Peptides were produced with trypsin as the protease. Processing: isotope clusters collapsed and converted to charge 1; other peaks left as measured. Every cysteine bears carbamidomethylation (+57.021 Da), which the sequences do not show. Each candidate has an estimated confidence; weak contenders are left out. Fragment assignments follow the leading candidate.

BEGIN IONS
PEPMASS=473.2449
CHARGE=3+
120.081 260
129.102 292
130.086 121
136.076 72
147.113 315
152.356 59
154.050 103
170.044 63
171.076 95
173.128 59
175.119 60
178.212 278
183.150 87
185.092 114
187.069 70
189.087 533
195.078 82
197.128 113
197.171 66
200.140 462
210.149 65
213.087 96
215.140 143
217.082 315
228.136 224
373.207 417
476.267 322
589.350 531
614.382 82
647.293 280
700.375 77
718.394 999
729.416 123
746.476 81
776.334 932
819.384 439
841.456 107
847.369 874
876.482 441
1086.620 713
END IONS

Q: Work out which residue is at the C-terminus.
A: The residue is lysine (K).

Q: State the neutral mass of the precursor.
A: The m/z less the proton mass (1.00728), all multiplied by 3, is 1416.713 Da.

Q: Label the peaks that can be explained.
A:
m/z 120.081: imm F
m/z 129.102: y1-18
m/z 130.086: y1-17
m/z 147.113: y1
m/z 189.087: a2
m/z 217.082: b2
m/z 373.207: y3
m/z 614.382: y5
m/z 729.416: y6
m/z 876.482: y7
m/z 1086.620: y9

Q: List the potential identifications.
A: SEDPLFDKLPEK, 0.99

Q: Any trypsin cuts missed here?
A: Count: 1. Location: after K8.

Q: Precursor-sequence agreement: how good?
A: The m/z calculates to 473.2452, so the error is -0.6 ppm.

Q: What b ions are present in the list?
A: b2.

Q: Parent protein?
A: SFRICE_001622 (SFRICE_001622, A0A2H1VKC5, Spodoptera frugiperda), residues 72 to 83; number of other genes with the same peptide: 1.